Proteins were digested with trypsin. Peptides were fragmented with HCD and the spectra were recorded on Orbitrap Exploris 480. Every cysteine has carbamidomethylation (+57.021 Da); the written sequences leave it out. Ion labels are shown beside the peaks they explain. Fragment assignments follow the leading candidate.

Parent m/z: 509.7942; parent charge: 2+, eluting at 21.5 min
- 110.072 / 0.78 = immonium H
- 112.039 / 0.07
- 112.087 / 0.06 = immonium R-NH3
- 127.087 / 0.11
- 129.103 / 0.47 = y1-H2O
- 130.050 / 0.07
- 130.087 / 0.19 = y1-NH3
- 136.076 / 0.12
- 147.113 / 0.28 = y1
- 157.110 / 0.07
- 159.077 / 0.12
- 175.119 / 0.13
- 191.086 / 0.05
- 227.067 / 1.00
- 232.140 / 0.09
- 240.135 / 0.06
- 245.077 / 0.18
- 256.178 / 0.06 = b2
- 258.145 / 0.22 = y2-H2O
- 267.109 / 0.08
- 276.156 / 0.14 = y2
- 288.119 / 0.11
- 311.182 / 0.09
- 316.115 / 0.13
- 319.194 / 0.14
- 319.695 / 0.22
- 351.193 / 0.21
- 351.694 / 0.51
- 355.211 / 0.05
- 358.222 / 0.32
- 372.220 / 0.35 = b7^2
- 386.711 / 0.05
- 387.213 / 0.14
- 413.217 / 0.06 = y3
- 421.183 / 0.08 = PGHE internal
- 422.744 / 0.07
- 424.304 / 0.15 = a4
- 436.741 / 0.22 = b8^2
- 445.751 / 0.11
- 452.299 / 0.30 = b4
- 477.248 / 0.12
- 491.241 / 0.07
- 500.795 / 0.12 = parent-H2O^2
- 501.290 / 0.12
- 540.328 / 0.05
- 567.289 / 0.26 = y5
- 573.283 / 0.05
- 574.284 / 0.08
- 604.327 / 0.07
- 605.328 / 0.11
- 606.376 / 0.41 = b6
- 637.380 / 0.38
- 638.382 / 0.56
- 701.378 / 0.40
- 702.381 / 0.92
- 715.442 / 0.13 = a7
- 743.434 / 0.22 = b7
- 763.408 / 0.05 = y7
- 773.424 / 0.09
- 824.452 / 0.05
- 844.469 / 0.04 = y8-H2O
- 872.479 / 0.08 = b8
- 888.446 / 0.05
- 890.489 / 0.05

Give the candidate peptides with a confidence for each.
RVPVPGHEK
Confidence in the match: almost certain, 99%

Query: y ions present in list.
y1, y2, y3, y5 and y7.

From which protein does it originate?
Uncharacterized protein (A0A8R2R0R9), residues 435 to 443 (not unique: other genes encoding it, 5).

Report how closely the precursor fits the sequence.
Against the calculated m/z of 509.7933, the error is +1.8 ppm.